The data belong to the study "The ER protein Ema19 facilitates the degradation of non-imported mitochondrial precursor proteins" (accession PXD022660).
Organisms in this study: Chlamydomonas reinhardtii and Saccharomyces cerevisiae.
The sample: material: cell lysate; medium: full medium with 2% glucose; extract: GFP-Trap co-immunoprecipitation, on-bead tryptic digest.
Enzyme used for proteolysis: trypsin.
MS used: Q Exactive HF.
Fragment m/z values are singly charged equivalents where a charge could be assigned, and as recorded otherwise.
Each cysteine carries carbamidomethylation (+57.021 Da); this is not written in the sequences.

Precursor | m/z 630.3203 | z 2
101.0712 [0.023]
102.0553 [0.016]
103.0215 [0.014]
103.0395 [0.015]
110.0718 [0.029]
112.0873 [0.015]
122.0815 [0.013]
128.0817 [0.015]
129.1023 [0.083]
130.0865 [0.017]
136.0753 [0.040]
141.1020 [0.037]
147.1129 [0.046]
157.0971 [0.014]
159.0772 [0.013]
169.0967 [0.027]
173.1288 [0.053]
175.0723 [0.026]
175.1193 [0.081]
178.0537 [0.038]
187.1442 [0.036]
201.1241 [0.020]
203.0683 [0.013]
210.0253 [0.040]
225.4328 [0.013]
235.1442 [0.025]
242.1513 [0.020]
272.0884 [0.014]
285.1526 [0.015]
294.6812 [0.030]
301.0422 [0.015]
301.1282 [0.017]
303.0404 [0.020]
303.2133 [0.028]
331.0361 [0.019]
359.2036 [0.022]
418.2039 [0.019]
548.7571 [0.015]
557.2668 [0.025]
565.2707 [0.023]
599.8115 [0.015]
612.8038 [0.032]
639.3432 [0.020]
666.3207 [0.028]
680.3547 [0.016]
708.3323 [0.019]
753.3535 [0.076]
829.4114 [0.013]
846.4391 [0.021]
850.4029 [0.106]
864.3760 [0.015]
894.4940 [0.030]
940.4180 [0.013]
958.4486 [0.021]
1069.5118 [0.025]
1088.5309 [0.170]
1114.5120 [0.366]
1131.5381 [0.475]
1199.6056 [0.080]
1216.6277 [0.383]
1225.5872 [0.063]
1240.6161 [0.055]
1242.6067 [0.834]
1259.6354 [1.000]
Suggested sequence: (carb)-LQEEERERK
Match probability: 0.40
Runners-up: none of these, probability 0.60
Ions assigned:
| m/z | ion |
|---|---|
| 1259.6354 | parent+ |
| 129.1023 | a1+ |
| 147.1129 | y1+ |
| 294.6812 | y4++ |
| 303.2133 | y2+ |
| 557.2668 | b8++ |
| 101.0712 | imm(Q) |
| 359.2036 | y5++ |
| 846.4391 | y6+ |
| 958.4486 | y7-NH3+ |
| 130.0865 | y1-NH3+ |
| 102.0553 | imm(E) |
| 112.0873 | imm(R-NH3) |
| 548.7571 | b8-NH3++ |
| 285.1526 | b2+ |
| 157.0971 | b1+ |
| 829.4114 | y6-NH3+ |